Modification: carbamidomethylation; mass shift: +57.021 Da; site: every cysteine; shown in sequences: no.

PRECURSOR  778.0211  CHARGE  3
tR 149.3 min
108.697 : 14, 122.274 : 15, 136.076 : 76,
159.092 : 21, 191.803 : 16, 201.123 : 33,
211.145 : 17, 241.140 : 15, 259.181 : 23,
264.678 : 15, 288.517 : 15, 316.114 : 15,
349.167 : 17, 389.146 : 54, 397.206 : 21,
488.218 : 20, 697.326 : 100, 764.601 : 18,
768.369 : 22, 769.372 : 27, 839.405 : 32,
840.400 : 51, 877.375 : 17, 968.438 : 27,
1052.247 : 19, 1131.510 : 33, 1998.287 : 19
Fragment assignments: 697.33 y5, 349.17 y5(2+), 768.37 y6 +A, 839.41 y7 +A, 968.44 y8 +E, 1131.51 y9 +Y, 389.15 b3 +DLC, 488.22 b4 +V, 201.12 a2, 316.11 DAE internal, 136.08 imm(Y), 159.09 imm(W)
Best match: DLCVVDAEWLYEAAPDYFR
P(correct): 90%
Calculated monoisotopic mass: 2331.0518 Da
Mass error: -4.4 ppm
Bond coverage: 7 of 18
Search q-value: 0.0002
Precursor neutral mass: 2331.041 Da
Residues the ladder does not order: D1-C3, V5-L10, P15-R19

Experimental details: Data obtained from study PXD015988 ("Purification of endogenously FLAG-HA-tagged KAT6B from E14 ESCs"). The origin of the sample is Mus musculus. Nuclear extract, anti-FLAG bead pull-down, 3xFLAG peptide elution, SDS-PAGE, in-gel trypsin digestion, StageTip cleanup; nanoLC on 50 cm EASY-Spray column, Orbitrap Fusion Lumos DDA with HCD and ion trap MS2. Conditions of this sample: strain: E14 embryonic stem cells; material: nuclear extract; genotype: endogenous N-terminal FLAG-HA-tagged Kat6b; treatment: FLAG affinity purification, bait KAT6B; extract: anti-FLAG pull-down eluate, in-gel trypsin digest. The proteins had been digested by trypsin. Data were collected with HCD fragmentation on Orbitrap Fusion Lumos.